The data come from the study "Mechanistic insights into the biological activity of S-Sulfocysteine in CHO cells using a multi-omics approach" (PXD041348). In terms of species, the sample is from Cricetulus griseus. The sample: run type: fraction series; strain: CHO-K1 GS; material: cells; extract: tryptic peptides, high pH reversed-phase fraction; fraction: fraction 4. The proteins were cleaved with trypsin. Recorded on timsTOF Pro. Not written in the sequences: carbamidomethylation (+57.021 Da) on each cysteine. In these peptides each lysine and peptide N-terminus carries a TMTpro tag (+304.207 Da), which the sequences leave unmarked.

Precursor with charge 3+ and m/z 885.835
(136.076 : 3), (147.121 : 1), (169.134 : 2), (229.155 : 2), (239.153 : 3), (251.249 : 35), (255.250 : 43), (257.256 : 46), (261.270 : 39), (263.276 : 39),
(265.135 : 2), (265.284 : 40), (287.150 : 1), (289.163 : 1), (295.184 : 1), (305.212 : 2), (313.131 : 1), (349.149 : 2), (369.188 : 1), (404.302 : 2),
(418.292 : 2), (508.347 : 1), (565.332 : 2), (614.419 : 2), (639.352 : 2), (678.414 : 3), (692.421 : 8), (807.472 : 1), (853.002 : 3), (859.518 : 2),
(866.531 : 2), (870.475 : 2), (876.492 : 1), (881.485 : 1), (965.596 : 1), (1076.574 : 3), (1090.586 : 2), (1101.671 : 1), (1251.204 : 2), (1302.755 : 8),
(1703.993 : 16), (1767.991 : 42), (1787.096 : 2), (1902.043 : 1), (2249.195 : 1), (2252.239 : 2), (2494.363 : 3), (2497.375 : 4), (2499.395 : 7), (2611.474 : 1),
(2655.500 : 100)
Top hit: VFTTLVLCDKPVVSESPR
Confidence in the match: highly likely, 90%
Modifications: only the fixed ones; Formula: C107[13C]14H201N25[15N]4O34S; Explained intensity: 24%; Bonds covered: 5 of 17; Measured neutral mass: 2654.483 Da
Annotation: 2655.500 is parent; 1302.755 is y9; 870.475 is y8; 305.212 is cleaved tag; 866.531 is b5; 2252.239 is y17; 965.596 is b6